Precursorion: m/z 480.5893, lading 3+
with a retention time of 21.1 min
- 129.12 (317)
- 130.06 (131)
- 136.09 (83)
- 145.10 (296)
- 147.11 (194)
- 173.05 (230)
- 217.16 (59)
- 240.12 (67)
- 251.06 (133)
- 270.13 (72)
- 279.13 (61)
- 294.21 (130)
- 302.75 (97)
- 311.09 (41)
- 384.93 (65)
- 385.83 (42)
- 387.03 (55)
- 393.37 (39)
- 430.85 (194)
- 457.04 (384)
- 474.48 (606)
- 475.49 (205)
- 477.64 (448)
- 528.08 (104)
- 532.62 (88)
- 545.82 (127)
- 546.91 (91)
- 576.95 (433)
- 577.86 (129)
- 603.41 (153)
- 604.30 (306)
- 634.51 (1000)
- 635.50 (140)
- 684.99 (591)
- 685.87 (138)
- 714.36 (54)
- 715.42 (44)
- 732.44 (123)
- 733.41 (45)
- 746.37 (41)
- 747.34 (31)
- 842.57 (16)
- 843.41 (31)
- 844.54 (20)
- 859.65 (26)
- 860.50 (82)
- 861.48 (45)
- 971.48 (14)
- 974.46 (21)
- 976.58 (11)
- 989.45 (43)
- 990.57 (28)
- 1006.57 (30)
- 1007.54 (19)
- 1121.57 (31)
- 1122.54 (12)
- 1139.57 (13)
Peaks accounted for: 129.12 y1-H2O; 136.09 immonium Y; 145.10 a2; 147.11 y1; 173.05 b2; 270.13 b3-H2O; 294.21 y2; 302.75 y5++; 384.93 y9+++; 393.37 y3; 430.85 y7++; 457.04 y11+++; 474.48 prec-H2O+++; 576.95 y9++; 604.30 y5; 634.51 y10++; 684.99 y11++; 732.44 y6; 733.41 y6 M+1; 843.41 y7-NH3; 844.54 y7-NH3 M+1; 860.50 y7; 861.48 y7 M+1; 989.45 y8; 990.57 y8 M+1
Call: ATDYEKKPNVFK
Confidence: firm
PTMs: none; Intensity explained: 68%; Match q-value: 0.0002; Protein's organism: Mus musculus; Observed mass: 1438.746 Da; Stretches of unproven order: P8-N9

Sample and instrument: Source organism: Mus musculus. The sample: strain: Swiss; material: brain synaptic membrane fraction; time: postnatal day 15. The peptides come from proteins digested with trypsin. MS instrument: Orbitrap Fusion | fragmentation: HCD. Fragment tolerance: 0.5 m/z.